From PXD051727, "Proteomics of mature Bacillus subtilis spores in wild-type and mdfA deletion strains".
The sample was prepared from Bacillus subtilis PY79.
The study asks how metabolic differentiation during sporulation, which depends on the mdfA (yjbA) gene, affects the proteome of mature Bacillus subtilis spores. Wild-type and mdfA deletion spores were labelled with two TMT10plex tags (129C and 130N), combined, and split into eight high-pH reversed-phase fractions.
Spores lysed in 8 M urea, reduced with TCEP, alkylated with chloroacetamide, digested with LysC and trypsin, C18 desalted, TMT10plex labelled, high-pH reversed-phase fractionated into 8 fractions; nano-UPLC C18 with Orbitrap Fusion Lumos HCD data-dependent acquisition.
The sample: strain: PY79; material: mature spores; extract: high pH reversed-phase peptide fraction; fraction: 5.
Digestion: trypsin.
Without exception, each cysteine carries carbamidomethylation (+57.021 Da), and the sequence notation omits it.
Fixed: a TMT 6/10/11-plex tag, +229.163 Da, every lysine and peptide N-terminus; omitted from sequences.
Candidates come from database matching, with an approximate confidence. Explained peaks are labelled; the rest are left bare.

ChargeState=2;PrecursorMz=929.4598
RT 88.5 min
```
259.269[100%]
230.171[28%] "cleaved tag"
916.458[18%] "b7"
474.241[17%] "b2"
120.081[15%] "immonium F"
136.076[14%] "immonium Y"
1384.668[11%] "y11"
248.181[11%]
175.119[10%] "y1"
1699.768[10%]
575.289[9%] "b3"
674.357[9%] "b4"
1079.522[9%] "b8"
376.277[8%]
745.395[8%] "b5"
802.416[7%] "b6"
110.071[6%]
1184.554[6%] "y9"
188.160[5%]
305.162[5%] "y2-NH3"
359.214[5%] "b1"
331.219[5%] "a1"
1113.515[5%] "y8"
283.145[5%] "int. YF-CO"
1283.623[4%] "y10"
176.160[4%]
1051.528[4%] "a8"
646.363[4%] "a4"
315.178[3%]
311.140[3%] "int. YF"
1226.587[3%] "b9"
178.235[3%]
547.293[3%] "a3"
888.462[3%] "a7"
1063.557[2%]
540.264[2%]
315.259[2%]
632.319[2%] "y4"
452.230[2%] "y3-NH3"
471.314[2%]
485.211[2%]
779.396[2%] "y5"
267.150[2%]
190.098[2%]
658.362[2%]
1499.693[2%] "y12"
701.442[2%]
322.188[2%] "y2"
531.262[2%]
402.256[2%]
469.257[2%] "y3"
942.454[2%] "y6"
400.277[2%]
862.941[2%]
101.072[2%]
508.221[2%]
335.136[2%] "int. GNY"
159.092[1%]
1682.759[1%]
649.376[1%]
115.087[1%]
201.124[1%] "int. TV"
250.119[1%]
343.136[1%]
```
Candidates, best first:
#1 EDTVAGNYFYFFR 90%
Mods: only the fixed ones
Elemental formula: C86[13C]4H121N18[15N]O24
Calculated mass: 1856.8936 Da
Mass error: +6.1 ppm
Cleavages seen: 12 of 12
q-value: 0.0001
Source protein: UPF0354 protein YtpQ (ytpQ, O34496)
Location: 165-177